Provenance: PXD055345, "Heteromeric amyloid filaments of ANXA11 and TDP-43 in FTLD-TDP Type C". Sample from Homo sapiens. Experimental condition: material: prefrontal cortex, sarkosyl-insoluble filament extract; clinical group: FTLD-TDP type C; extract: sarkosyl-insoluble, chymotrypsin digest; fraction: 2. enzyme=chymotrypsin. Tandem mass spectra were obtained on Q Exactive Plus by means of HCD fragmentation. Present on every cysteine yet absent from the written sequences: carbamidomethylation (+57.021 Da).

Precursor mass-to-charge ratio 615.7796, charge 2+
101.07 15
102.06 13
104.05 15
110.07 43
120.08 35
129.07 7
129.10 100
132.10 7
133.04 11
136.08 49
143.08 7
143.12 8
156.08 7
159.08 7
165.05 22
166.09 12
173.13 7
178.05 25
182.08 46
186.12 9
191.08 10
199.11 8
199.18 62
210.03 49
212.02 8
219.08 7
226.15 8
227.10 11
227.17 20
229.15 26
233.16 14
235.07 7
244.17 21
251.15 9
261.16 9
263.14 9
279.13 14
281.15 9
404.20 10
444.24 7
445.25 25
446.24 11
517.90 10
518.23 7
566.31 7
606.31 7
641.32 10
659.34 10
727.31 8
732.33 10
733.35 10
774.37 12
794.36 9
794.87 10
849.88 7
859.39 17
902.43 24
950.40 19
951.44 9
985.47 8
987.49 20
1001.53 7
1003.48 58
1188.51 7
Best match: SMKVTGEGCVY (prob. 0.99)
Molecular formula: C51H83N13O18S2 | Theoretical neutral mass: 1229.5420 Da | Precursor mass error: +2.1 ppm | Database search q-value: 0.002 | Protein match: Alpha-2-macroglobulin (A2M, P01023) | Residues: 1313-1323 | Species: Homo sapiens | Neutral mass: 1229.545 Da | Stretches of unproven order: S1-M2, K3-V4, T5-E7, G8-C9
Fragment matches:
101.07 15 [?]
102.06 13 [imm. E]
104.05 15 [imm. M]
110.07 43 [?]
120.08 35 [?]
129.07 7 [?]
129.10 100 [?]
132.10 7 [?]
133.04 11 [imm. C(cam)]
136.08 49 [imm. Y]
143.08 7 [?]
143.12 8 [?]
156.08 7 [?]
159.08 7 [?]
165.05 22 [?]
166.09 12 [?]
173.13 7 [?]
178.05 25 [?]
182.08 46 [y1]
186.12 9 [?]
191.08 10 [a2]
199.11 8 [?]
199.18 62 [?]
210.03 49 [?]
212.02 8 [?]
219.08 7 [b2]
226.15 8 [?]
227.10 11 [?]
227.17 20 [?]
229.15 26 [?]
233.16 14 [?]
235.07 7 [?]
244.17 21 [?]
251.15 9 [?]
261.16 9 [?]
263.14 9 [y2-H2O]
279.13 14 [?]
281.15 9 [y2]
404.20 10 [?]
444.24 7 [?]
445.25 25 [?]
446.24 11 [b4]
517.90 10 [?]
518.23 7 [?]
566.31 7 [?]
606.31 7 [?]
641.32 10 [?]
659.34 10 [?]
727.31 8 [?]
732.33 10 [?]
733.35 10 [b7]
774.37 12 [?]
794.36 9 [?]
794.87 10 [?]
849.88 7 [?]
859.39 17 [?]
902.43 24 [?]
950.40 19 [b9]
951.44 9 [?]
985.47 8 [?]
987.49 20 [?]
1001.53 7 [?]
1003.48 58 [?]
1188.51 7 [?]